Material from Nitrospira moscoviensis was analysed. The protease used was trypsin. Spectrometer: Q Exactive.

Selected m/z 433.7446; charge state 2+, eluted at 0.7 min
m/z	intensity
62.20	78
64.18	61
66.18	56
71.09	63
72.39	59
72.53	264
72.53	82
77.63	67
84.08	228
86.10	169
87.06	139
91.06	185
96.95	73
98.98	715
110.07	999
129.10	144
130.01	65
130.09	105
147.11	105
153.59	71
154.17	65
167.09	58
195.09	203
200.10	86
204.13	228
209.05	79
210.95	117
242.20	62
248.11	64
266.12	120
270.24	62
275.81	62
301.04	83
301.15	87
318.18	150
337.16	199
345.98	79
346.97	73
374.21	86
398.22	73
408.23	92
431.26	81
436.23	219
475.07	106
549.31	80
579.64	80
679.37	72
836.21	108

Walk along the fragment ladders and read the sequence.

Precursor (2+) at m/z 433.7446: neutral mass 865.475 Da.

Reading the y ions from the C-terminus, with water plus a proton (19.018) as the start:
y1 147.11: +128.09 = K
y2 204.13: +57.02 = G
y3 318.18: +114.05 = N
y4 431.26: +113.08 = L/I
Delta (MH+ - last y): 435.22 = a gap, left open

Reading the b ions from the N-terminus, with a proton (1.007) as the start:
b2 195.09: +194.08 = a gap that may be G + H (this step gives no order)
b3 266.12: +71.03 = A
b4 337.16: +71.04 = A
b5 436.23: +99.07 = V
b6 549.31: +113.08 = L/I
Mass difference, last b ion to MH+ minus H2O: 299.16 = a gap that may be L/I + W (this step gives no order)

Sequence with mass gaps: <194.08>AAVLNGK. Any L could be I.

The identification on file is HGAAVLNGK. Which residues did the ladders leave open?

194.08 Da is HG, whose residues add up to 194.080.
The peptide's calculated mass is 865.477 Da.

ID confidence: very high
Fragment ions:
  147.11 y(1)
  204.13 y(2)
  318.18 y(3)
  431.26 y(4)
  195.09 b(2)
  266.12 b(3)
  337.16 b(4)
  436.23 b(5)
  549.31 b(6)
  129.10 y(1)-H2O
  130.09 y(1)-NH3
  301.15 y(3)-NH3
  248.11 b(3)-H2O
  167.09 a(2)
  408.23 a(5)
  200.10 internal GAA
  84.08 immonium K-NH3
  86.10 immonium L/I
  87.06 immonium N
  110.07 immonium H